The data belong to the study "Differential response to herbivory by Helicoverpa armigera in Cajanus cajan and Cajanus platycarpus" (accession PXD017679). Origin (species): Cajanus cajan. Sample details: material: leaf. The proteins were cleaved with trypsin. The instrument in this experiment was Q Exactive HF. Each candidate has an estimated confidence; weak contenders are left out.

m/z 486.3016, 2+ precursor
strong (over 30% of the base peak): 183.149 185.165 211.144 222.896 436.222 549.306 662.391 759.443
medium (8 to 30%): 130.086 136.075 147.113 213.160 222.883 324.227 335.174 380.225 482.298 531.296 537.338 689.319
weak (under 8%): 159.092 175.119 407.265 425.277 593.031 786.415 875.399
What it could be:
1) VLPLLTGMK 0.99
Mods: none
Molecular formula: C45H82N10O11S
Calculated monoisotopic mass: 970.5885 Da
Backbone bonds with an ion: 6 of 8
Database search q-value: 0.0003
From protein: Cytochrome P450 71D10 (KK1_024121, A0A151TL69)
Position in protein: 155-163
Taxon: Cajanus cajan
What each peak is: y(1) 147.113, y(3) 335.174, y(4) 436.222, y(5) 549.306, y(6) 662.391, y(7) 759.443, y(7)^2+ 380.225, b(2) 213.160, y(1)-17 130.086, y(5)-18 531.296, a(2) 185.165, int(LP-28) 183.149, int(LP) 211.144, int(LPL) 324.227, int(PLLT) 425.277, int(PLLTG) 482.298